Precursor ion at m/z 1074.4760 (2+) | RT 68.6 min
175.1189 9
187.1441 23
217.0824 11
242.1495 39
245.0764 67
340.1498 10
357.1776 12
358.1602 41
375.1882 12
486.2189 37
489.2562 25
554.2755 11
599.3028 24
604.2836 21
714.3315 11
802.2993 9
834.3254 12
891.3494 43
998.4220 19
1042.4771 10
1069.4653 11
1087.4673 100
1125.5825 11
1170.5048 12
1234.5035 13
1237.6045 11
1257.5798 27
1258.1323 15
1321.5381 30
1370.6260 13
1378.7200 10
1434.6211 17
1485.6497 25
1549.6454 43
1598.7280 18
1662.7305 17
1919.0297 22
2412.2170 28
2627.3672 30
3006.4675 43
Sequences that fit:
1. DELQIDLSM[+15.9949]PVGHYGEEEA, probability 0.99
PTMs: oxidation on M9 | Explained intensity: 66% | Bond coverage: 10 of 18 | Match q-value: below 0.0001 | From protein: ferroxidase (SMACR_08169, A0A8S8ZNX5) | Residues: 187-205 | Species: Sordaria macrospora | Precursor neutral mass: 2146.937 Da
Peak labels:
175.1189 9 unknown
187.1441 23 unknown
217.0824 11 a2
242.1495 39 internal LQ
245.0764 67 b2
340.1498 10 b3-H2O
357.1776 12 internal QID
358.1602 41 b3
375.1882 12 unknown
486.2189 37 b4
489.2562 25 unknown
554.2755 11 internal PVGHY
599.3028 24 b5
604.2836 21 unknown
714.3315 11 b6
802.2993 9 unknown
834.3254 12 y7
891.3494 43 y8
998.4220 19 unknown
1042.4771 10 precursor-CH4SO^2+
1069.4653 11 y10-H2O
1087.4673 100 y10
1125.5825 11 unknown
1170.5048 12 y11-CH4SO
1234.5035 13 y11
1237.6045 11 unknown
1257.5798 27 unknown
1258.1323 15 unknown
1321.5381 30 y12
1370.6260 13 y13-CH4SO
1378.7200 10 unknown
1434.6211 17 y13
1485.6497 25 y14-CH4SO
1549.6454 43 y14
1598.7280 18 y15-CH4SO
1662.7305 17 y15
1919.0297 22 unknown
2412.2170 28 unknown
2627.3672 30 unknown
3006.4675 43 unknown

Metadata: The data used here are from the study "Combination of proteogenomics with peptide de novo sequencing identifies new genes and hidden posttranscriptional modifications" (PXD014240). Species sampled: Sordaria macrospora. Recorded for this sample: strain: R19027 (wild type); genotype: wild type; genome: PRJNA391581; material: mycelium; time: 7 days; medium: BMM liquid medium; method: trypsin digestion, pH 8. Peptides were produced with trypsin as the protease.